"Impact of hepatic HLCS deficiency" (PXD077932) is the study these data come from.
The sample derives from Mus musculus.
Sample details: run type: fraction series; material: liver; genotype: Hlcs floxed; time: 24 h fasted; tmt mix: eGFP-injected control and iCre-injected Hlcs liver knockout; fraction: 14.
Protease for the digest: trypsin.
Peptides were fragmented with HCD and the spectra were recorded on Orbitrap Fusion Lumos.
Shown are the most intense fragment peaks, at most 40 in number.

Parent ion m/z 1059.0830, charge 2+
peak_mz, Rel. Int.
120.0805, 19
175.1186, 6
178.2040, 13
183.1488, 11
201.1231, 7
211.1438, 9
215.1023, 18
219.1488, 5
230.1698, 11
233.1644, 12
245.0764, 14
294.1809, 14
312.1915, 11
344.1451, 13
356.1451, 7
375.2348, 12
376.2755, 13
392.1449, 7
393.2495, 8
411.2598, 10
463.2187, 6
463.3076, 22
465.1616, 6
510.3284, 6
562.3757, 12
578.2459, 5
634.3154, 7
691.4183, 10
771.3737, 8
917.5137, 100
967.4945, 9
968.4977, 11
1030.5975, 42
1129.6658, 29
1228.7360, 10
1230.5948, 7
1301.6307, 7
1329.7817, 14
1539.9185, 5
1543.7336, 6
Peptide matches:
#1 LFDSDPITVVLPEEVSK[TMT6plex] (99%)
Modified residues: a TMT 6/10/11-plex tag on K17; Monoisotopic mass: 2116.1506 Da; Mass error: +0.4 ppm; Cleavages seen: 11 of 16; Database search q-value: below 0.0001; Source protein: Clusterin (Clu, Q06890); Measured neutral mass: 2116.151 Da; Residues the ladder does not order: L1-S4, P6-I7, P12-E13
Assignments:
917.51  y6
1030.60  y7
1129.67  y8
463.31  y2
120.08  imm. F
1329.78  y10
294.18  int. PIT-H2O
376.28  y1
562.38  y3
233.16  a2
312.19  int. PIT
230.17  tag ion
183.15  int. PI-CO
691.42  y4
411.26  int. PITV
1228.74  y9
211.14  int. PI
201.12  int. TV
356.15  int. PEE
465.16  int. FDSD
510.33  int. PITVV
463.22  b4
1539.92  y12
578.25  b5